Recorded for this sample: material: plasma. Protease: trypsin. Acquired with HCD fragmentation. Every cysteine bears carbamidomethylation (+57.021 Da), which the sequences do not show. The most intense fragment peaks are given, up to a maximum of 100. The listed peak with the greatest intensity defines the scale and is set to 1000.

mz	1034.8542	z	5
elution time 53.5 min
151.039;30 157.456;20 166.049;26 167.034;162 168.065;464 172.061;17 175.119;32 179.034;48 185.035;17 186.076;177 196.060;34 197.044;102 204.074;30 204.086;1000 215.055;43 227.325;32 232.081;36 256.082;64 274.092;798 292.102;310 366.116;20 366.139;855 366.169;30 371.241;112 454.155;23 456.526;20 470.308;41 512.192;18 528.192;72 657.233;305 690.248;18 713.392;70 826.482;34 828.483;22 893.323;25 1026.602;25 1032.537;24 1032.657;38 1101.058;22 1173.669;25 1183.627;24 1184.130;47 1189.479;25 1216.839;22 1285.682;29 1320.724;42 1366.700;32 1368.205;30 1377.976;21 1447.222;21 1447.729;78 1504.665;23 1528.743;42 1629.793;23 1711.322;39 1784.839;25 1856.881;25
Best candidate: VSN[Glycan:HexNAc5Hex6Fuc1NeuAc3]QTLSLFFTVLQDVPVR
P(correct): 90%
Modifications: an N-glycan of composition HexNAc5Hex6Fuc1NeuAc3 on N3
Theoretical neutral mass: 5169.2315 Da
Error: +0.6 ppm
Bond coverage: 8 of 18
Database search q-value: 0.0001
Fragment matches: 204.086 (oxonium HexNAc) | 366.139 (oxonium HexHexNAc) | 274.092 (oxonium NeuAc-H2O) | 168.065 (oxonium HexNAc-2H2O) | 292.102 (oxonium NeuAc) | 657.233 (oxonium HexHexNAcNeuAc) | 186.076 (oxonium HexNAc-H2O) | 371.241 (y3) | 528.192 (oxonium Hex2HexNAc) | 713.392 (y6) | 1184.130 (Y1^2+ isotope) | 1320.724 (y11) | 470.308 (y4) | 826.482 (y7) | 175.119 (y1) | 1173.669 (y10) | 1026.602 (y9) | 1183.627 (Y1^2+) | 1447.222 (Y4^2+) | 512.192 (oxonium HexHexNAcFuc)